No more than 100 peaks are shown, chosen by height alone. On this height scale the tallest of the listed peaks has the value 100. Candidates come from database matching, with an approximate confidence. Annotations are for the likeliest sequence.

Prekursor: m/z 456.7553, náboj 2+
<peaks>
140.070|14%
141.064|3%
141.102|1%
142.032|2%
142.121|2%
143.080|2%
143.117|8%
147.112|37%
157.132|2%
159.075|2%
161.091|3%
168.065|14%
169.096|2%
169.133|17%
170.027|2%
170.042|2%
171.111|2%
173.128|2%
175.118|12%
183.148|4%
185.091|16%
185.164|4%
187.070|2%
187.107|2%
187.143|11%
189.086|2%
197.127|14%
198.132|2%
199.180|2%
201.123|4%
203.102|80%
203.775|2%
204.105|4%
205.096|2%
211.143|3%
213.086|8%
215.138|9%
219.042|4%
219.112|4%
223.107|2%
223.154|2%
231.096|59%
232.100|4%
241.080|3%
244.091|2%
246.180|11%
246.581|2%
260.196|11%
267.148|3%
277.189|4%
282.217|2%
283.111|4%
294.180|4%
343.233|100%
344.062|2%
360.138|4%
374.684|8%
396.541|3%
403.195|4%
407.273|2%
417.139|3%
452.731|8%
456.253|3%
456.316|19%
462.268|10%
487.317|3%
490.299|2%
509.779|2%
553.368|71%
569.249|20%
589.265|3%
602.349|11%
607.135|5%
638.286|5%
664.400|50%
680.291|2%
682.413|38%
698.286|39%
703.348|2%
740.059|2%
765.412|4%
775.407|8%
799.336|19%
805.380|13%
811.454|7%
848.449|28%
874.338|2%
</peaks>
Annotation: 147.112 y1+ +K, 246.180 y2+ +V, 343.233 y3+ +P, 553.368 y5+ +PL, 277.189 y5++, 682.413 y6+ +E, 811.454 y7+ +E, 231.096 b2+ +TE, 360.138 b3+ +E, 664.400 y6-H2O+, 213.086 b2-H2O+, 203.102 a2+, 169.133 PV-CO internal, 183.148 PL-CO internal, 197.127 PV internal, 211.143 PL internal, 198.132 PV internal isotope, 204.105 a2+ isotope, 232.100 b2+ isotope
Peptide call: TEEPLPVK - 98%
Modifications: none
Elemental formula: C41H69N9O14
Theoretical neutral mass: 911.4964 Da
Explained intensity: 56%
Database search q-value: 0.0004
Protein's organism: Homo sapiens
Neutral mass: 911.496 Da
Cleavage: one end was not made by the enzyme

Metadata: Species sampled: Homo sapiens. Recorded for this sample: strain: HCT116; material: cells; treatment: doxorubicin and biotin; dose: doxorubicin 1 µM; biotin 50 µM; time: 24 h; medium: McCoy's 5A with dialyzed FBS; extract: streptavidin enrichment of biotinylated proteins. Digestion was done with trypsin. Mass spectrometer: Q Exactive. Note that fragments of known charge are reported as if singly charged.